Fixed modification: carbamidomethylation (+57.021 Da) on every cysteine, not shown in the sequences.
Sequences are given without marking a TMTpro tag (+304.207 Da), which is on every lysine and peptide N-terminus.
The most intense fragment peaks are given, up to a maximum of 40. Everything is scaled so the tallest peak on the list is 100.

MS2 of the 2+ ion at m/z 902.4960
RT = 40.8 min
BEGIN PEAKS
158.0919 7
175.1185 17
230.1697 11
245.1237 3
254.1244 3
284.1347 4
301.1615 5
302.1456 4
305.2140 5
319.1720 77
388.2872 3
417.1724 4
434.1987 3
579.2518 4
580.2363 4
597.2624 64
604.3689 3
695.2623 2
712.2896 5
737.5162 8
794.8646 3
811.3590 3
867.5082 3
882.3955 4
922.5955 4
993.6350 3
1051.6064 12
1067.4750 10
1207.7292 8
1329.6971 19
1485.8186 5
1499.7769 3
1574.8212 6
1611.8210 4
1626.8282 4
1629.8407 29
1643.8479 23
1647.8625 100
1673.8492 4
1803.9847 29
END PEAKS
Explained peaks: {"y1 +R": 175.12, "y3 +GS": 319.17, "y4 +D": 434.20, "y5 +Y": 597.26, "y6 +D": 712.29, "y7 +V": 811.36, "y8 +A": 882.40, "y10 +GQ": 1067.48, "b1 +K": 737.52, "b3 +GQ": 922.60, "b4 +A": 993.64, "b6 +VD": 1207.73, "b6(2+)": 604.37, "b8 +YD": 1485.82, "y1-17": 158.09, "y2-17": 245.12, "y3-18": 301.16, "y3-17": 302.15, "y4-17": 417.17, "y5-18": 579.25, "y5-17": 580.24, "y6-17": 695.26, "parent": 1803.98, "whole tag": 305.21}
Peptide: KGQAVDYDGSR (firm)
PTMs: only the fixed ones | Chemical formula: C65[13C]14H128N18[15N]4O25 | Matched intensity: 55% | Bond coverage: 8 of 10 | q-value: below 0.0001 | Species: Mus musculus | Residues the ladder does not order: G2-Q3, G9-S10

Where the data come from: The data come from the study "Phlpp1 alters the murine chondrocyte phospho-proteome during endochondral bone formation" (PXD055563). Sample organism: Mus musculus. Experimental condition: material: chondrocytes; extract: total protein (unenriched); fraction: 05. The peptides result from digestion with trypsin. Spectra from Orbitrap Fusion Lumos.